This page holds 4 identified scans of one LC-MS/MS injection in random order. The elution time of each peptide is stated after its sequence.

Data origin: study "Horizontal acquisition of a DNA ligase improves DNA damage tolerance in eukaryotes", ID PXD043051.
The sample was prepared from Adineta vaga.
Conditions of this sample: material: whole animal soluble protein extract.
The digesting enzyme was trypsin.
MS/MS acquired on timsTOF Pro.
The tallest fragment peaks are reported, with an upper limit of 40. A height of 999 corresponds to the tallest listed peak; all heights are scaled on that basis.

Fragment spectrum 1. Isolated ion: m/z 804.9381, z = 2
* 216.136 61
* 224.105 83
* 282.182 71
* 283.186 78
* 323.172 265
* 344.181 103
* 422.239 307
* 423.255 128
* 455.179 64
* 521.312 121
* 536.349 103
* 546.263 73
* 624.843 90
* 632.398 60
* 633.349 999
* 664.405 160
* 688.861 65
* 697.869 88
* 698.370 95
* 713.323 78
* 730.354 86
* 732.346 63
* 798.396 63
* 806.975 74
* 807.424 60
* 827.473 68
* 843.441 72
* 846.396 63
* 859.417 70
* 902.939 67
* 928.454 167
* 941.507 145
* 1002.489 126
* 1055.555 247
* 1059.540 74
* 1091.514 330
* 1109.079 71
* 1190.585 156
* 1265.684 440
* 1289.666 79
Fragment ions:
- y(3) +LYK, 423.255
- y(4) +L, 536.349
- y(5) +Q, 664.405
- y(6) +Y, 827.473
- y(7) +N, 941.507
- y(8) +N, 1055.555
- y(10) +PL, 1265.684
- y(10)²⁺, 633.349
- y(11)²⁺ +E, 697.869
- b(3) +TLE, 344.181
- y(10)-NH3²⁺, 624.843
- y(11)-H2O²⁺, 688.861
- b(8)-NH3, 928.454
- internal PLNNYQ, 730.354
- y(11)²⁺ M+1, 698.370
Candidates, best first:
* TLEPLNNYQLLYK (near certain)
Eluted at 66.5 min

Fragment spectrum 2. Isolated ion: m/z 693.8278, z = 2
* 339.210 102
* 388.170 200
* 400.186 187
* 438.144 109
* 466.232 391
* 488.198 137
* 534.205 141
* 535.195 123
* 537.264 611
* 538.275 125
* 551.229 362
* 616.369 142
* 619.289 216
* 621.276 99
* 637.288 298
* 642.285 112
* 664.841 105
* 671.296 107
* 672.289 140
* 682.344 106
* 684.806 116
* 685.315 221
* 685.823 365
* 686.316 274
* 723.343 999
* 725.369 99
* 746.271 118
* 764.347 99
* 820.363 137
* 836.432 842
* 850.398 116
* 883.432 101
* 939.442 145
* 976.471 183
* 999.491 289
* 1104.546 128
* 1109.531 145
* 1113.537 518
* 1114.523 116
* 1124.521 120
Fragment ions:
- y(4), 466.232
- y(5) +A, 537.264
- y(6) +W, 723.343
- y(7) +L, 836.432
- y(8) +Y, 999.491
- y(9) +N, 1113.537
- y(10)²⁺ +C[Carbamidomethyl], 637.288
- b(3) +LC[Carbamidomethyl]N, 388.170
- b(4) +Y, 551.229
- b(6) +LW, 850.398
- b(4)-NH3, 534.205
- parent-NH3²⁺, 685.315
- internal C[Carbamidomethyl]NY, 438.144
Candidates, best first:
* LC[Carbamidomethyl]NYLWAN[Deamidated]GFK (very likely)
Eluted at 68.0 min

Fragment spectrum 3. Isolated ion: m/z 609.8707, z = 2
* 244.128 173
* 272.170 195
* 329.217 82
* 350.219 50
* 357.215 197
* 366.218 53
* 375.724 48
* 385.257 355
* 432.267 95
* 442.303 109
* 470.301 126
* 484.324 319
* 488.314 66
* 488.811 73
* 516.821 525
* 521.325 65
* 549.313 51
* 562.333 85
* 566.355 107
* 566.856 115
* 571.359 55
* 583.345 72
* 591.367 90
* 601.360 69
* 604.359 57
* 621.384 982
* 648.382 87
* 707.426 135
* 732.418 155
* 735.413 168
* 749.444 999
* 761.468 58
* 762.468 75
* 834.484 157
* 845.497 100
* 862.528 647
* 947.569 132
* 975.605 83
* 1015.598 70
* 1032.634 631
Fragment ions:
- y(2) +PR, 272.170
- y(3) +L, 385.257
- y(4) +V, 484.324
- y(5) +H, 621.384
- y(6) +Q, 749.444
- y(7) +L, 862.528
- y(8) +L, 975.605
- y(8)²⁺, 488.314
- y(9) +G, 1032.634
- y(9)²⁺, 516.821
- y(10)²⁺ +V, 566.355
- b(3) +SVG, 244.128
- b(4) +L, 357.215
- b(5) +L, 470.301
- b(7) +QH, 735.413
- b(8) +V, 834.484
- b(9) +L, 947.569
- y(5)-NH3, 604.359
- y(6)-NH3, 732.418
- y(7)-NH3, 845.497
- y(9)-NH3, 1015.598
- a(4), 329.217
- a(5), 442.303
- a(7), 707.426
- parent-NH3²⁺, 601.360
- internal HVL, 350.219
- y(8)²⁺ M+1, 488.811
- y(10)²⁺ M+1, 566.856
Candidates, best first:
* SVGLLQHVLPR (near certain)
Eluted at 47.4 min

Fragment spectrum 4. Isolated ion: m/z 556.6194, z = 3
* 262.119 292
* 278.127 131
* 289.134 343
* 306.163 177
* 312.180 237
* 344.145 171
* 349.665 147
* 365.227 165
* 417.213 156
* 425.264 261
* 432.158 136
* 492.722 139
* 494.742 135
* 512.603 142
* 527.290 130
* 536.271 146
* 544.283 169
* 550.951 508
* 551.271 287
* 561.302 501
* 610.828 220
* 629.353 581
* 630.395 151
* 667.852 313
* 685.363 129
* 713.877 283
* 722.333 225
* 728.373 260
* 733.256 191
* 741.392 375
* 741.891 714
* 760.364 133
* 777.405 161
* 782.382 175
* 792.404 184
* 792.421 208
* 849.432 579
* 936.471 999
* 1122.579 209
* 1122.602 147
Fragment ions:
- y(2) +HR, 312.180
- y(3) +I, 425.264
- y(5) +GF, 629.353
- y(6) +Y, 792.421
- y(7) +G, 849.432
- y(8) +S, 936.471
- y(9)²⁺ +K[Carbamidomethyl], 561.302
- y(10)²⁺ +V, 610.828
- y(11)²⁺ +N, 667.852
- y(12)²⁺ +F, 741.392
- a(2), 306.163
- parent-NH3³⁺, 550.951
- internal FN, 262.119
Candidates, best first:
* WFNVK[Carbamidomethyl]SGYGFIHR (very likely)
Eluted at 47.4 min